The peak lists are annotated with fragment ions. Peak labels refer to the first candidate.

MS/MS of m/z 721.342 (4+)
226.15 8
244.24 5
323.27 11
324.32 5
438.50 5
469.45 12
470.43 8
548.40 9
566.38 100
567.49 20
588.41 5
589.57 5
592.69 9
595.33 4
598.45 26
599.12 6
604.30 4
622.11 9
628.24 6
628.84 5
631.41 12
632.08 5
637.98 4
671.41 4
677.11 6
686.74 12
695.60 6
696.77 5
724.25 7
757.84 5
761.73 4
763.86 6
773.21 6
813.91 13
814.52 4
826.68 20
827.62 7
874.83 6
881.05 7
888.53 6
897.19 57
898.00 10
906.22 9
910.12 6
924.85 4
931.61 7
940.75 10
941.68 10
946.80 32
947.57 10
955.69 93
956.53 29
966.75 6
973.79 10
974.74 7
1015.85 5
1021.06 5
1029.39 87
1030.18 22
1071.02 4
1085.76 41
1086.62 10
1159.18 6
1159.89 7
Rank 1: no confident match

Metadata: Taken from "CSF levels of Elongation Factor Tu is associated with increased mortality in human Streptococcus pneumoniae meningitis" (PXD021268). The sample originates from Homo sapiens. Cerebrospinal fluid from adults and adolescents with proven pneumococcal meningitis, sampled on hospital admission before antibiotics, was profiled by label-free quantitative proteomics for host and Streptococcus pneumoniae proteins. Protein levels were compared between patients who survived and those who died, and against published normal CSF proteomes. The sample: material: cerebrospinal fluid; clinical group: pneumococcal meningitis; time: hospital admission, before antibiotics. Digestion enzyme: trypsin. For these measurements the instrument was LTQ Orbitrap and fragmentation was done by CID. The fragment scans are low resolution (about ±0.5 m/z).